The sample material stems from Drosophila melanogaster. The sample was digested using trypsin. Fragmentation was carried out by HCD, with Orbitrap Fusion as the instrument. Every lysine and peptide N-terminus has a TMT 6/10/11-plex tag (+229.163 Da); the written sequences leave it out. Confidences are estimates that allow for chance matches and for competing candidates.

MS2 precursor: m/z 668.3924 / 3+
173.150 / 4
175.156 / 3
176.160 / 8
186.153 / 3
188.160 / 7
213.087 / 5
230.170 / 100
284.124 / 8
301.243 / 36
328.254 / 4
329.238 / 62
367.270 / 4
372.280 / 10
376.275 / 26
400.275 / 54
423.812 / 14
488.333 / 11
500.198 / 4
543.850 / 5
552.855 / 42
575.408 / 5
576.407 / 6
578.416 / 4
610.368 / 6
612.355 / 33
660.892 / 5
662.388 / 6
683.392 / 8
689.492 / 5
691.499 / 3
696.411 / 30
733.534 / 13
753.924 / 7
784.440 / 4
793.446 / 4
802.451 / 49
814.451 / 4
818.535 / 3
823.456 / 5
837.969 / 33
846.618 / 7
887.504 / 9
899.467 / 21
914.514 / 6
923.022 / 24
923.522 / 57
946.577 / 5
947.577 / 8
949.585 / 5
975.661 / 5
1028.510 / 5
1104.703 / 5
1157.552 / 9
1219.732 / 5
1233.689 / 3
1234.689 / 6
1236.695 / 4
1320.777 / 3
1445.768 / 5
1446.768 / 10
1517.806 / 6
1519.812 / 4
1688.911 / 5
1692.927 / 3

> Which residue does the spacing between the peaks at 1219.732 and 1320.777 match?
Subtraction gives 101.045, which matches the residue mass of threonine (T) (101.048).

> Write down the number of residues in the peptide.
Length: 12 residues.

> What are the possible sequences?
- VAPDATDEEIKK: near certain, 99%

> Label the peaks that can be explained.
213.087: PD internal, 230.170: cleaved tag, 284.124: APD internal, 301.243: a1, 329.238: b1, 367.270: y2++, 372.280: a2, 376.275: y1, 400.275: b2, 423.812: y3++, 488.333: y4++, 500.198: PDATD internal, 543.850: y5-H2O++, 552.855: y5++, 610.368: y6++, 612.355: b4, 660.892: y7++, 662.388: p-H2O+++, 683.392: b5, 696.411: y8++, 733.534: y2, 753.924: y9++, 784.440: b6, 793.446: y10-H2O++, 802.451: y10++, 814.451: b11++, 837.969: y11++, 846.618: y3, 899.467: b7, 975.661: y4, 1028.510: b8, 1104.703: y5, 1157.552: b9, 1219.732: y6, 1320.777: y7

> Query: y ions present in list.
y1, y2, y3, y4, y5, y6, y7, y8, y9, y10 and y11.

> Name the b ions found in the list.
b1, b2, b4, b5, b6, b7, b8, b9 and b11.

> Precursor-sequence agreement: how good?
Computed m/z 668.3924, giving -0.1 ppm error.

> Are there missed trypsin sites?
1; cleavage was missed after K11.